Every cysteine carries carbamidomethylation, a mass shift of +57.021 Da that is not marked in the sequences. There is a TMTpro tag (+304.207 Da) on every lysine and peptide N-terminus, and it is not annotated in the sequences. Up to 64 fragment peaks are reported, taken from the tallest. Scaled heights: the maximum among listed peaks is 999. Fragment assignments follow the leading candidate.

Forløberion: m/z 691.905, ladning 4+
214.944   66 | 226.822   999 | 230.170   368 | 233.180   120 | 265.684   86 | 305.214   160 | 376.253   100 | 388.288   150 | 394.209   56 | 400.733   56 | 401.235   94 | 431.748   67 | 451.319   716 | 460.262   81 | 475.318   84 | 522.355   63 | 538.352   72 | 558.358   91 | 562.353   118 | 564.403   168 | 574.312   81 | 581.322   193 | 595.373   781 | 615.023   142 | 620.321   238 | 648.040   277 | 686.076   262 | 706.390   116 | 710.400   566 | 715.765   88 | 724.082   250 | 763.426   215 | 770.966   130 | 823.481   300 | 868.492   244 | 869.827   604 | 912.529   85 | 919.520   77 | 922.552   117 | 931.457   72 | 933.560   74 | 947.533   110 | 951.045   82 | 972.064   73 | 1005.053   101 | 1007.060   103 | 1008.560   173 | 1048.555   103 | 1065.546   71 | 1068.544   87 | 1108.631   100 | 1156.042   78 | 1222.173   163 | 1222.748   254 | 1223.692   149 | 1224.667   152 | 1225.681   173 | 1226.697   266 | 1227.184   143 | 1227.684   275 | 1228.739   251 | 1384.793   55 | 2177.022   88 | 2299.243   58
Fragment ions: 451.319 = y1; 538.352 = y2; 595.373 = y3; 710.400 = y4; 823.481 = y5; 922.552 = y6; 1108.631 = y7; 770.966 = y8++; 715.765 = y11+++; 376.253 = b1; 620.321 = b3; 1224.667 = b6; 615.023 = b8+++; 648.040 = b9+++; 724.082 = b11+++; 305.214 = tag ion; 1225.681 = b6 isotope
Peptide: AEDKGDKWVLN(+0.98)GSK
Assignment confidence: confident
Formula: C99[13C]28H206N22[15N]8O36
Calculated monoisotopic mass: 2763.5913 Da
Matched intensity: 37%
Bond coverage: 10 of 13
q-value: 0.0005
Neutral mass: 2763.591 Da
Order not fixed by the main ion series: E2-D3, K4-D6

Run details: Digest: trypsin. The spectra were recorded on Orbitrap Fusion Lumos.